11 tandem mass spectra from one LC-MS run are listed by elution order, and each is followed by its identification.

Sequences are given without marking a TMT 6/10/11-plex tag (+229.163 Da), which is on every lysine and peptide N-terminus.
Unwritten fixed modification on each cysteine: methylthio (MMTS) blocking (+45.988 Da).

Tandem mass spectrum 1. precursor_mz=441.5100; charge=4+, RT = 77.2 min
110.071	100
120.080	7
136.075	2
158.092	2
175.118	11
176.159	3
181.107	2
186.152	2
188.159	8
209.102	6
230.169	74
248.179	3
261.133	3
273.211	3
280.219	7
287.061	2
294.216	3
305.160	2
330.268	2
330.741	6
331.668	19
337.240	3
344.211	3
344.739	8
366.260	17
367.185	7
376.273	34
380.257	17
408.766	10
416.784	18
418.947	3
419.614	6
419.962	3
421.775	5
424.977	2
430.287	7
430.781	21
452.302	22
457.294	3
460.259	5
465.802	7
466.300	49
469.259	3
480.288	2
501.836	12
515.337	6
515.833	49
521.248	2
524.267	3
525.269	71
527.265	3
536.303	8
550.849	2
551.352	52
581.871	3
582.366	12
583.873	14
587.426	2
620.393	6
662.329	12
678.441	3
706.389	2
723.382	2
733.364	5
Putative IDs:
1. KTATAVAHCK - 0.99
Bonds covered: 9 of 9; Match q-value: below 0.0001; Measured neutral mass: 1762.011 Da
Peak identities:
immonium H: 110.071
int(AH-CO): 181.107
int(AH): 209.102
cleaved tag: 230.169
int(HC): 287.061
b1++: 294.216
y3++: 331.668
b2++: 344.739
y4++: 367.185
y1: 376.273
b3++: 380.257
b4-H2O++: 421.775
b4++: 430.781
b5-H2O++: 457.294
b5++: 466.300
b6++: 515.833
y2: 525.269
b7++: 551.352
b1: 587.426
y3: 662.329
y4: 733.364

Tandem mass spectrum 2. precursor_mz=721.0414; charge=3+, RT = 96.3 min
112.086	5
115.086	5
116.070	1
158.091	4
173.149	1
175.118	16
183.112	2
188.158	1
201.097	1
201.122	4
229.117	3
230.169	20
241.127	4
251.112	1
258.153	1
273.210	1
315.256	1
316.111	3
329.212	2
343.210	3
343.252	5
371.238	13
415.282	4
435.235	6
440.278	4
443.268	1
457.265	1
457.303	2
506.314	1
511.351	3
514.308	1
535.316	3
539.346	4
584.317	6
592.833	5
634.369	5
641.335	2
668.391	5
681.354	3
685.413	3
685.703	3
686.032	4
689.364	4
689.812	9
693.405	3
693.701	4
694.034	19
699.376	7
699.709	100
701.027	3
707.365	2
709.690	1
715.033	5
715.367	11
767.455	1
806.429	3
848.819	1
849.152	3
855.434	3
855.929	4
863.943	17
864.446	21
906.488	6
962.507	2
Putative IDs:
1. ARVEVERDNLAEDIM[+15.9949]R - 0.99
Bonds covered: 8 of 15; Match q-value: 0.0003; Measured neutral mass: 2160.102 Da
Peak identities:
immonium R-NH3: 112.086
y1-NH3: 158.091
y1: 175.118
cleaved tag: 230.169
y2-CH4SO: 258.153
a1: 273.210
int(AED): 316.111
b4++: 343.210
y3-CH4SO: 371.238
y3: 435.235
b2-NH3: 440.278
b6++: 457.265
b2: 457.303
b7++: 535.316
b3-NH3: 539.346
b8-NH3++: 584.317
b8++: 592.833
b9-NH3++: 641.335
b4-NH3: 668.391
b4: 685.413
precursor-CH4SO+++: 699.709
precursor-H2O+++: 715.033
precursor-NH3+++: 715.367
b5-NH3: 767.455
b12++: 806.429
b13-NH3++: 855.434
b13-NH3++ 13C: 855.929
b13++: 863.943
b13++ 13C: 864.446

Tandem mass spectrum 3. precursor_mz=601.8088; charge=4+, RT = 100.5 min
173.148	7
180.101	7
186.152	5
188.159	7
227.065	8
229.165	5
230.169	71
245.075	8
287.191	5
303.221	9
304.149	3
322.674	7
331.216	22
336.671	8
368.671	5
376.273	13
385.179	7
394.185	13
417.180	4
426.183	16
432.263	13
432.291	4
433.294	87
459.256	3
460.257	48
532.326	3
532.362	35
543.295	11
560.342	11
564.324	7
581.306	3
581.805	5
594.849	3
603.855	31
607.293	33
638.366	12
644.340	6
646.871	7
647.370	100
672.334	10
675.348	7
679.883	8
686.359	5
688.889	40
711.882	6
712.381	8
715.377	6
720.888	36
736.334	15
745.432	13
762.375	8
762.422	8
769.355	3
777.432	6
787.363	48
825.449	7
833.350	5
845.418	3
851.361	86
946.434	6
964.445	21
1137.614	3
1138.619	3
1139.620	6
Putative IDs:
1. TEM[+15.9949]EDLM[+15.9949]SSKDDVGK - 0.99
Bonds covered: 13 of 14; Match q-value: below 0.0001; Measured neutral mass: 2403.206 Da
Peak identities:
int(ED-H2O): 227.065
cleaved tag: 230.169
int(ED): 245.075
a1: 303.221
b1: 331.216
y1: 376.273
a2: 432.263
y2: 433.294
b2: 460.257
int(SSK): 532.326
y3: 532.362
b3-CH4SO: 543.295
y6++: 560.342
y7-H2O++: 594.849
y7++: 603.855
b3: 607.293
y8-H2O++: 638.366
y8++: 647.370
b4-CH4SO: 672.334
int(SKDD): 675.348
y9-CH4SO++: 688.889
y9-H2O++: 711.882
y9-NH3++: 712.381
y9++: 720.888
b4: 736.334
y10-CH4SO++: 745.432
y5: 762.422
y10++: 777.432
b5-CH4SO: 787.363
b5-H2O: 833.350
b5: 851.361
b6-H2O: 946.434
b6: 964.445

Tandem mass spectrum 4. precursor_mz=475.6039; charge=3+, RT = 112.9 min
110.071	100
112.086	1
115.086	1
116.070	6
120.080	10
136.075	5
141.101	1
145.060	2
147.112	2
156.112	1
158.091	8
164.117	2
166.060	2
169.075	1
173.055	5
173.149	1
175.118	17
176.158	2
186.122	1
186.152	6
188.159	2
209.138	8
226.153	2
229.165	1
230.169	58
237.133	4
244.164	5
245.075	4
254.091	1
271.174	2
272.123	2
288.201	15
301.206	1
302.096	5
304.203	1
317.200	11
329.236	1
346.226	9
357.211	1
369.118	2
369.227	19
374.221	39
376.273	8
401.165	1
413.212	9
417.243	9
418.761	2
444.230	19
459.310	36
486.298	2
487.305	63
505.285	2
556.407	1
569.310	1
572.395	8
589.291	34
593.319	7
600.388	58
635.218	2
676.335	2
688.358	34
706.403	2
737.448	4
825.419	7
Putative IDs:
1. SGLIHVGDELR - 0.99
Bonds covered: 9 of 10; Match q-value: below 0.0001; Measured neutral mass: 1423.790 Da
Peak identities:
immonium H: 110.071
immonium R-NH3: 112.086
int(GD-CO): 145.060
y1-NH3: 158.091
int(GD): 173.055
y1: 175.118
int(HV-CO): 209.138
cleaved tag: 230.169
int(HV): 237.133
int(DE): 245.075
y2-NH3: 271.174
int(VGD): 272.123
y2: 288.201
int(GDE): 302.096
b1: 317.200
a2: 346.226
b5++: 369.227
b2: 374.221
int(VGDE): 401.165
y7++: 413.212
y3: 417.243
b6++: 418.761
a3: 459.310
b3: 487.305
b9++: 569.310
a4: 572.395
y5: 589.291
b4: 600.388
y6: 688.358
b5: 737.448
y7: 825.419

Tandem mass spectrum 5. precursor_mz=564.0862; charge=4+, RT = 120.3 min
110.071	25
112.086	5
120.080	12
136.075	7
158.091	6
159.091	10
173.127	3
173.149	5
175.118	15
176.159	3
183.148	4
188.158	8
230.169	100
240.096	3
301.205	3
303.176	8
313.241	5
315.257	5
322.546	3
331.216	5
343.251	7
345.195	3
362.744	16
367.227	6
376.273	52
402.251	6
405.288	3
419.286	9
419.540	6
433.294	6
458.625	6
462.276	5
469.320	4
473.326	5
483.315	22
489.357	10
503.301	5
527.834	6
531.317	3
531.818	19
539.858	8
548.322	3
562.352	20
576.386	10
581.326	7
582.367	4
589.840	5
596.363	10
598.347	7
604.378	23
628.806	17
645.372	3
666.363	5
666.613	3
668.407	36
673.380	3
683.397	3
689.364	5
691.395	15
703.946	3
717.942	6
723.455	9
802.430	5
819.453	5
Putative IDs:
1. HKIQLEQVQEWK - 0.99
Bonds covered: 11 of 11; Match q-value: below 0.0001; Measured neutral mass: 2252.316 Da
Peak identities:
immonium H: 110.071
immonium W: 159.091
cleaved tag: 230.169
b4+++: 322.546
b2++: 362.744
b1: 367.227
y1: 376.273
b3++: 419.286
b4++: 483.315
b5++: 539.858
y2: 562.352
b6++: 604.378
b7++: 668.407
y3-H2O: 673.380
y3: 691.395
b8++: 717.942
y4-NH3: 802.430
y4: 819.453

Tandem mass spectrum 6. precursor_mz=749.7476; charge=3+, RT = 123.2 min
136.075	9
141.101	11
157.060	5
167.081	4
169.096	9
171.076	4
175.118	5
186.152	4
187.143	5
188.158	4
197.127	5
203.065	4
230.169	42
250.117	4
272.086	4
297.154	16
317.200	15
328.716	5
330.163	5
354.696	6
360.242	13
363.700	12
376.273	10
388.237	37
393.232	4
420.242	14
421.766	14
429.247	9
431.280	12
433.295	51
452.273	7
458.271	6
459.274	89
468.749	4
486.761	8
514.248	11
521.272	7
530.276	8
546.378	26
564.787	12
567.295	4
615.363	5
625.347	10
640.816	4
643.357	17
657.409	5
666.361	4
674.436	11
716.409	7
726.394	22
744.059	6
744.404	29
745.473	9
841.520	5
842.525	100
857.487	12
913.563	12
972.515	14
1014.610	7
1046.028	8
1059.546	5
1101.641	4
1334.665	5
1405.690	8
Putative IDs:
1. SAAPSTLDSSSTAPAQLGK - 0.90
Bonds covered: 17 of 18; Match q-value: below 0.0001; Measured neutral mass: 2246.221 Da
Peak identities:
int(AP-CO): 141.101
int(AP): 169.096
int(DS): 203.065
cleaved tag: 230.169
int(PAQ): 297.154
b1: 317.200
int(TLD): 330.163
a2: 360.242
y1: 376.273
b2: 388.237
y6++: 421.766
a3: 431.280
y2: 433.295
b3: 459.274
int(PSTLD): 514.248
y3: 546.378
a5: 615.363
b5-H2O: 625.347
b5: 643.357
y4-NH3: 657.409
y4: 674.436
a6: 716.409
b6-H2O: 726.394
precursor-NH3+++: 744.059
b6: 744.404
y5: 745.473
y6: 842.525
b7: 857.487
y7: 913.563
b8: 972.515
y8: 1014.610
b9: 1059.546
y9: 1101.641
b12: 1334.665
b13: 1405.690

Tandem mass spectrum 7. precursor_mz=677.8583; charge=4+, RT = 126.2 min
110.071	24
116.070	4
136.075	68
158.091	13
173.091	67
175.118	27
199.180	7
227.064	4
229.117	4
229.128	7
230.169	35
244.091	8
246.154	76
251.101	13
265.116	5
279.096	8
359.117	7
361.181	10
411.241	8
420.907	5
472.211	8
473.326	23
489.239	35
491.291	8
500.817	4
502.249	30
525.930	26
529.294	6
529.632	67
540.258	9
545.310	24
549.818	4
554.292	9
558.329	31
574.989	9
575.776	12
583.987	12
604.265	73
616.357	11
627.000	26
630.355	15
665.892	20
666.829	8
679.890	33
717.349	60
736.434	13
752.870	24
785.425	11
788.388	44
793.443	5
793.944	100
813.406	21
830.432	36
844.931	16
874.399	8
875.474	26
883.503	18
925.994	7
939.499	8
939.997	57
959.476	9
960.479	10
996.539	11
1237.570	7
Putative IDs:
1. GKRAEDGSVIDYELIDQDAR - 0.99
Bonds covered: 14 of 19; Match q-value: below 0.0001; Species: Rattus norvegicus; Measured neutral mass: 2707.404 Da
Peak identities:
immonium Y: 136.075
y1-NH3: 158.091
y1: 175.118
int(ID): 229.117
y2-NH3: 229.128
cleaved tag: 230.169
int(DQ): 244.091
y2: 246.154
int(DY-CO): 251.101
int(DY): 279.096
int(DQD): 359.117
y3: 361.181
y4-NH3: 472.211
y4: 489.239
b10+++: 491.291
b5++: 500.817
b11+++: 529.632
b6-NH3++: 549.818
b6++: 558.329
b12+++: 583.987
y5: 604.265
b13+++: 627.000
b8++: 630.355
b9++: 679.890
y6: 717.349
b10++: 736.434
b11-NH3++: 785.425
y14-H2O++: 788.388
b11++: 793.944
y7-NH3: 813.406
y7: 830.432
b12++: 875.474
b13++: 939.997
y8: 959.476
y8 13C: 960.479
b14++: 996.539
y10: 1237.570

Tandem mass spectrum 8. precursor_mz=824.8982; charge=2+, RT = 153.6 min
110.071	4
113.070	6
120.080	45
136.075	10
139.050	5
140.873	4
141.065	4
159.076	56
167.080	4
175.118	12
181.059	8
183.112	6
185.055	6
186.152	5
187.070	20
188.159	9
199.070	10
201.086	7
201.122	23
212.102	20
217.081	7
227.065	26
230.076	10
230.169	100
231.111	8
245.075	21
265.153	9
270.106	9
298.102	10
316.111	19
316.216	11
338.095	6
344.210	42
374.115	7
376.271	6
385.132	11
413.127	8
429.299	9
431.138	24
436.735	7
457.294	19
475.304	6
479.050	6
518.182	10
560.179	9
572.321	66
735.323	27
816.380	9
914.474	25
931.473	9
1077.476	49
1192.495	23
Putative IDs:
1. NIDINDVTPNCR - 0.90
Bonds covered: 5 of 11; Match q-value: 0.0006; Measured neutral mass: 1647.782 Da
Peak identities:
y1: 175.118
cleaved tag: 230.169
a1: 316.216
b1: 344.210
a2: 429.299
b2: 457.294
y4-NH3: 518.182
b3: 572.321
y6: 735.323
precursor-NH3++: 816.380
b6: 914.474
y9: 1077.476
y10: 1192.495

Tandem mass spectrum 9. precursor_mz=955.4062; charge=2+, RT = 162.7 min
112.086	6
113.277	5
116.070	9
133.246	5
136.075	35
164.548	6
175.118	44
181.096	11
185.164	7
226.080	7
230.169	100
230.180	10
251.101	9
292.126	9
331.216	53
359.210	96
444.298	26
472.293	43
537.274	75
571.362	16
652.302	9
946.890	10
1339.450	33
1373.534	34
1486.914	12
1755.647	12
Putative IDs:
1. ELVSCSNCTDYQAR - 0.90
Bonds covered: 6 of 13; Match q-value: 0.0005; Measured neutral mass: 1908.798 Da
Peak identities:
immonium R-NH3: 112.086
immonium Y: 136.075
y1: 175.118
cleaved tag: 230.169
int(YQ): 292.126
a1: 331.216
b1: 359.210
a2: 444.298
b2: 472.293
y4: 537.274
b3: 571.362
y5: 652.302
precursor-NH3++: 946.890
y11: 1339.450
b10: 1373.534

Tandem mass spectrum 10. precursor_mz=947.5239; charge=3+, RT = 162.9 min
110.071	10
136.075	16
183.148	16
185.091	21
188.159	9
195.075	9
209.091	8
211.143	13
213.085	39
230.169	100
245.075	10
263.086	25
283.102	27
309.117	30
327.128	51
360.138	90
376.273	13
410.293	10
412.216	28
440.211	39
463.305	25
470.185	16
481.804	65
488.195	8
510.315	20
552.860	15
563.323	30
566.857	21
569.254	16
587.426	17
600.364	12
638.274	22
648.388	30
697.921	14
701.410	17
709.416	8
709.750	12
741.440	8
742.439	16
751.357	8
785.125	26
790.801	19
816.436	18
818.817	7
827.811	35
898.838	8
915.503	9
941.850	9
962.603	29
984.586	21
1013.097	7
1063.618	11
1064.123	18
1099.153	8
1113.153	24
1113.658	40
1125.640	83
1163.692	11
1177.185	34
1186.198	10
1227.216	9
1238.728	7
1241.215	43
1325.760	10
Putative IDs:
1. KFLDGIYVSEKGTVQQPDE - 0.99
Bonds covered: 14 of 18; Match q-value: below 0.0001; Measured neutral mass: 2839.550 Da
Peak identities:
immonium Y: 136.075
cleaved tag: 230.169
y2-H2O: 245.075
y2: 263.086
y3: 360.138
y4-H2O: 470.185
b4++: 481.804
y4: 488.195
b5++: 510.315
b6++: 566.857
b1: 587.426
b7++: 648.388
b8++: 697.921
b9++: 741.440
precursor-NH3+++: 941.850
b4: 962.603
b11++: 984.586
b12++: 1013.097
b13++: 1063.618
b13++ 13C: 1064.123
b14++: 1113.153
b14++ 13C: 1113.658
b15++: 1177.185
b16++: 1241.215

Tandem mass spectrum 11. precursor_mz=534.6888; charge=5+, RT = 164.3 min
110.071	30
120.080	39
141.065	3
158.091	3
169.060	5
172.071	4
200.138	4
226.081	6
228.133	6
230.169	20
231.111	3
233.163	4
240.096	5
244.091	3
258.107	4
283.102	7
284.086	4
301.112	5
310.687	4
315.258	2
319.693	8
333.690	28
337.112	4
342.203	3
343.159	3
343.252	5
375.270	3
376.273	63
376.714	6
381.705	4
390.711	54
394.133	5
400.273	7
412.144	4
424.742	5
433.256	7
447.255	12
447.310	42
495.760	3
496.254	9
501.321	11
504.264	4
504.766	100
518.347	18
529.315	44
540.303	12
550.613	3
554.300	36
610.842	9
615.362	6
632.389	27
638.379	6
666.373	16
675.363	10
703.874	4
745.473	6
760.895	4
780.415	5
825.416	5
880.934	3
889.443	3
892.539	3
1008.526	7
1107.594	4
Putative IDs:
1. LGEHNIDVLEGNEQFINAAK - 0.99
Bonds covered: 19 of 19; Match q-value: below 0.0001; Species: Sus scrofa; Measured neutral mass: 2668.408 Da
Peak identities:
immonium H: 110.071
immonium F: 120.080
int(GN): 172.071
int(NI-CO): 200.138
int(NE-H2O): 226.081
int(NI): 228.133
cleaved tag: 230.169
int(EQ-H2O): 240.096
int(NE): 244.091
int(EQ): 258.107
int(EGN-H2O): 283.102
int(EGN): 301.112
a1: 315.258
b4++: 333.690
int(VLE): 342.203
int(NID): 343.159
b1: 343.252
y1: 376.273
b5-H2O++: 381.705
b5++: 390.711
b2: 400.273
b6++: 447.255
y2: 447.310
b7-H2O++: 495.760
b7-NH3++: 496.254
a3: 501.321
b7++: 504.766
y3: 518.347
b3: 529.315
b8++: 554.300
b9++: 610.842
y4-NH3: 615.362
y4: 632.389
a4: 638.379
b4: 666.373
b10++: 675.363
b11++: 703.874
y5: 745.473
b12++: 760.895
b5: 780.415
b13++: 825.416
b14-NH3++: 880.934
b14++: 889.443
y6: 892.539
b7: 1008.526
b8: 1107.594

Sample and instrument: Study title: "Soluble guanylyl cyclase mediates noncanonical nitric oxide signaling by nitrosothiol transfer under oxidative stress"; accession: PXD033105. Organisms in this study: Mus musculus and Rattus norvegicus. For digestion, trypsin was used. Run on Q Exactive HF.